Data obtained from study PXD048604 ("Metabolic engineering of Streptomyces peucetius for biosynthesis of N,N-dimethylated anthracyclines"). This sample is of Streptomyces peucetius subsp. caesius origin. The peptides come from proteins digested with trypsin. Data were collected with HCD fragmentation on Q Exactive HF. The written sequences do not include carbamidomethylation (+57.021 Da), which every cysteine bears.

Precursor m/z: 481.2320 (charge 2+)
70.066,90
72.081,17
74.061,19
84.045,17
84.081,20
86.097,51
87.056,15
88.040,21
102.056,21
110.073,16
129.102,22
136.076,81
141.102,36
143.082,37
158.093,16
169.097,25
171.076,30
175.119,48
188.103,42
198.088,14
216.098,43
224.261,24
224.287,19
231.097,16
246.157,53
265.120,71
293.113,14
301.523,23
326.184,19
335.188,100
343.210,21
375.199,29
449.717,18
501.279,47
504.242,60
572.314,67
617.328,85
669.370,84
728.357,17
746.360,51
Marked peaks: y1 +R 175.119, y2 +A 246.157, y3 +E 375.199, y4 +E 504.242, y5 +I 617.328, b2 +NT 216.098, y1-NH3 158.093, y6-H2O 728.357, b2-H2O 198.088, a1 87.056, a2 188.103, imm. T 74.061, imm. E-H2O 84.045, imm. L/I 86.097, imm. E 102.056
Possible identities:
* NTEIEEAR [very strong, 99%]
Chemical formula: C38H64N12O17
Precursor mass error: -1.9 ppm
Explained intensity: 35%
Bonds covered: 6 of 7
From protein: histidine kinase (OGH68_27195, A0ABY6IFS0)
Position in protein: 1330-1337
Taxon: Streptomyces peucetius
Neutral mass: 960.449 Da